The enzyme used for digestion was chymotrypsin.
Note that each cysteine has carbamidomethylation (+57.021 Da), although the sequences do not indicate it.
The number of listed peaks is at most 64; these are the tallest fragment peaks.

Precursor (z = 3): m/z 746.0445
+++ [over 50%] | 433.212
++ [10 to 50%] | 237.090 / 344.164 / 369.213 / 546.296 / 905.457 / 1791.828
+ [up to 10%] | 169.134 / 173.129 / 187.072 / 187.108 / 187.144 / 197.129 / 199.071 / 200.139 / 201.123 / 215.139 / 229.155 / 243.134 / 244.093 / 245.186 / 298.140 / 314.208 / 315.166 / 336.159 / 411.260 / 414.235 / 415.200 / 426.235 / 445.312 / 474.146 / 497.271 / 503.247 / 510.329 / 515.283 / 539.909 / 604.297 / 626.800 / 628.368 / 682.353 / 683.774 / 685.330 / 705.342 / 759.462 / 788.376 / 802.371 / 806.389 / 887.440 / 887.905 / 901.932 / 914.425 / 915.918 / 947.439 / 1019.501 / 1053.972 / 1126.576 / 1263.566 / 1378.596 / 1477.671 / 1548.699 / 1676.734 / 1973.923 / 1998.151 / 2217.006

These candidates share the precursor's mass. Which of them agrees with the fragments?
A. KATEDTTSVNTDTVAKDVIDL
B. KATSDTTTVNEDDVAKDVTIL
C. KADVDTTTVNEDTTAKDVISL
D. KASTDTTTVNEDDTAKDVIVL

Answer: B

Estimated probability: 99%
Fragment annotation: 200.139 b(2), 245.186 y(2), 314.208 int. VTI, 315.166 int. TVN, 414.235 int. DVAK, 474.146 int. NEDD, 503.247 b(5), 604.297 b(6), 705.342 b(7), 759.462 y(7), 788.376 b(8)-H2O, 806.389 b(8), 887.440 b(9)-H2O, 887.905 b(17)-NH3^2+, 905.457 b(9), 1019.501 b(10), 1263.566 b(12), 1378.596 b(13), 1477.671 b(14), 1548.699 b(15), 1791.828 b(17), 1973.923 b(19)-H2O